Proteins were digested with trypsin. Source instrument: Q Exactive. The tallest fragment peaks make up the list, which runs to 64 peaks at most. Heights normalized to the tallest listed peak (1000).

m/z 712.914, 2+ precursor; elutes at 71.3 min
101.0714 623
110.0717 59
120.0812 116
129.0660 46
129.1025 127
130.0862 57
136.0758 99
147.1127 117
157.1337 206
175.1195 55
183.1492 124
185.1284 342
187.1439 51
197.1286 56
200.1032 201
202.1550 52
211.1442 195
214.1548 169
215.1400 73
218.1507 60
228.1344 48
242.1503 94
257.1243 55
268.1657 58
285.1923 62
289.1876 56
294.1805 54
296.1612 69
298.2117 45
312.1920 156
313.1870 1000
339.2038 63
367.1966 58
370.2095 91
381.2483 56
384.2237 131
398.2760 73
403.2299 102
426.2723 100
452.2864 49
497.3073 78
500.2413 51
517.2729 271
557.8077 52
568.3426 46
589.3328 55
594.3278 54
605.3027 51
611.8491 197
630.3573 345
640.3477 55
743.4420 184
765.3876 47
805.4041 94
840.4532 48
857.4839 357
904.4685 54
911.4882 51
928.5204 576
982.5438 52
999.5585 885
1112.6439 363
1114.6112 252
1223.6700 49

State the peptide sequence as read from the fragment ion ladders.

With m/z 712.914 and charge 2+, the precursor has a neutral mass of 1423.813 Da.

y ladder, read from the C-terminal end, beginning with water plus a proton (19.018):
y1 147.1127: +128.0949 = K
y2 218.1507: +71.0380 = A
y3 289.1876: +71.0369 = A
y4 403.2299: +114.0423 = N
y5 517.2729: +114.0430 = N
y6 630.3573: +113.0844 = L/I
y7 743.4420: +113.0847 = L/I
y8 857.4839: +114.0419 = N
y9 928.5204: +71.0365 = A
y10 999.5585: +71.0381 = A
y11 1112.6439: +113.0854 = L/I
From the last y ion to the whole peptide (MH+): 312.18 = a stretch of undetermined residues

b ladder, starting at 1.007 for a proton, read from the N-terminus:
b2 185.1284: +184.1211 = possibly A + L/I
b3 313.1870: +128.0586 = Q
b4 426.2723: +113.0853 = L/I
b5 497.3073: +71.0350 = A
b6 568.3426: +71.0353 = A

What the steps support is <gap 184.1211>QLAANLLNNAAK; they leave the rest open. L is written for L/I.

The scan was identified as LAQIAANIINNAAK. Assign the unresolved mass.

- LA: calculated 184.121, observed 184.1211
Total: 1423.815 Da calculated, 1423.813 Da from the precursor.

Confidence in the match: firm
Assigned peaks:
- 101.0714: immonium Q
- 129.1025: y(1)-H2O
- 130.0862: y(1)-NH3
- 147.1127: y(1)
- 157.1337: a(2)
- 185.1284: b(2)
- 200.1032: int(AQ)
- 214.1548: int(QI-CO)
- 218.1507: y(2)
- 228.1344: int(NI)
- 242.1503: int(QI)
- 257.1243: int(AAN)
- 285.1923: a(3)
- 289.1876: y(3)
- 296.1612: b(3)-NH3
- 313.1870: b(3)
- 370.2095: int(IAAN)
- 384.2237: int(AQIA)
- 398.2760: a(4)
- 403.2299: y(4)
- 426.2723: b(4)
- 497.3073: b(5)
- 500.2413: y(5)-NH3
- 517.2729: y(5)
- 568.3426: b(6)
- 630.3573: y(6)
- 743.4420: y(7)
- 840.4532: y(8)-NH3
- 857.4839: y(8)
- 911.4882: y(9)-NH3
- 928.5204: y(9)
- 999.5585: y(10)
- 1112.6439: y(11)
- 1223.6700: y(12)-NH3